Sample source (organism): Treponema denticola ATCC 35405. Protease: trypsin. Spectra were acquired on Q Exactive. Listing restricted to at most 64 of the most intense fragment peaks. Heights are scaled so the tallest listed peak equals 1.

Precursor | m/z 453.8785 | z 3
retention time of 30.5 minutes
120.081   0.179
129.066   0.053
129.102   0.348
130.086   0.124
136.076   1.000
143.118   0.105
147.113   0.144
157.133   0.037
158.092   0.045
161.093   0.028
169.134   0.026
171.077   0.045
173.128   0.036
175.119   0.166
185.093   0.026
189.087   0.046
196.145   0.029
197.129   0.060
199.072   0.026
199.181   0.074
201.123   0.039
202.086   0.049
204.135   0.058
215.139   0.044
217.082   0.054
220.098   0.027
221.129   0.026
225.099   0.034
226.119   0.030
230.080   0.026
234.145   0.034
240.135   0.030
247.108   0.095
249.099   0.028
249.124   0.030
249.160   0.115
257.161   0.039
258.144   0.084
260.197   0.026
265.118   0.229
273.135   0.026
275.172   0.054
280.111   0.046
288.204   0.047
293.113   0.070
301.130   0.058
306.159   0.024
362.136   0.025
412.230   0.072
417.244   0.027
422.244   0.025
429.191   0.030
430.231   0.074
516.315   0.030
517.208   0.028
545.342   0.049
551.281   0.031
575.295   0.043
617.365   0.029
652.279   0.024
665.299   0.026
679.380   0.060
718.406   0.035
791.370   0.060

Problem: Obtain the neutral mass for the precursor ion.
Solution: The m/z less the proton mass (1.00728), all multiplied by 3, is 1358.614 Da.

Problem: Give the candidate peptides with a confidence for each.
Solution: LYEYSEYHQK
Match confidence: 99%

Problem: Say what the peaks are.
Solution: 136.076 is imm. Y, 129.102 is y1-H2O, 147.113 is y1, 130.086 is y1-NH3, 249.160 is a2, 258.144 is y2-NH3, 412.230 is y3, 791.370 is y6, 275.172 is y2, 575.295 is y4, 257.161 is y2-H2O, 429.191 is int. YHQ, 517.208 is int. SEYH

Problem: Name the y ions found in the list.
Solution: y1, y2, y3, y4 and y6.

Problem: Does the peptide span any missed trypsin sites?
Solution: None present.

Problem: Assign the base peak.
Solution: Ion imm. Y is the peak at m/z 136.076: the immonium ion of tyrosine.